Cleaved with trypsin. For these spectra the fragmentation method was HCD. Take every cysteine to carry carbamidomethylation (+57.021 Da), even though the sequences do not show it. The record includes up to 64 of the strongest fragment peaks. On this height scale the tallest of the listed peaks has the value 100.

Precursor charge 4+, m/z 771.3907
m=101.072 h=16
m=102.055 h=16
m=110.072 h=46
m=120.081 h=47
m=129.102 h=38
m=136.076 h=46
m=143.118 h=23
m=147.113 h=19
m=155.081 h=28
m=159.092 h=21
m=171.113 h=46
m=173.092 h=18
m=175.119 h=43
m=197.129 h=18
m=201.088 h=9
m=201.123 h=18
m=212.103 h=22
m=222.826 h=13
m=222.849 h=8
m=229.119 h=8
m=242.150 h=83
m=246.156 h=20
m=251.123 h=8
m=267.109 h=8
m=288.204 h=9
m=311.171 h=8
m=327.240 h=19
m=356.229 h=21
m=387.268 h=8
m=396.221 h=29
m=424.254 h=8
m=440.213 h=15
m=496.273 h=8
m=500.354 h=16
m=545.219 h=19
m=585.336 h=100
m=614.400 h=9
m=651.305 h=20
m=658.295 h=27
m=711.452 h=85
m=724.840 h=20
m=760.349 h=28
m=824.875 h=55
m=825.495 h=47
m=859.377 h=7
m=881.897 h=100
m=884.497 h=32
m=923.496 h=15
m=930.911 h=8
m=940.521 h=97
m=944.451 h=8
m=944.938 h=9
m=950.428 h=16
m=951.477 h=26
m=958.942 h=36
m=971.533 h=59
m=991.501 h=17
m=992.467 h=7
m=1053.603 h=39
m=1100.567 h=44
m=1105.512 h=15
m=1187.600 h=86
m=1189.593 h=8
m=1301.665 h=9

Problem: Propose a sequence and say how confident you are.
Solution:
* FMEHIITYHEFAENPGLIDNPNLVIR	99%

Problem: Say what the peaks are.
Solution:
ion	m/z
y1	175.119
y2	288.204
y3	387.268
y4	500.354
y5	614.400
y6	711.452
y6++	356.229
y7	825.495
y8	940.521
y9	1053.603
b4	545.219
b5	658.295
b10++	651.305
b11++	724.840
b12++	760.349
b13++	824.875
b14++	881.897
b16++	958.942
y8-NH3	923.496
b16-NH3++	950.428
a2	251.123
internal PG	155.081
internal AE-CO	173.092
internal AE	201.088
internal ID-CO	201.123
internal NP	212.103
internal ID	229.119
internal EH	267.109
internal PNLV	424.254
internal IDNP	440.213
imm E	102.055
imm H	110.072
imm F	120.081
imm Y	136.076
Another precursor seems to contribute: IGALSESLWPIEAR, 2+, precursor 771.42. Ions: b2 171.113, b3 242.150, y2 246.156, y5 585.336, y7 884.497, y8 971.533, y9 1100.567, y10 1187.600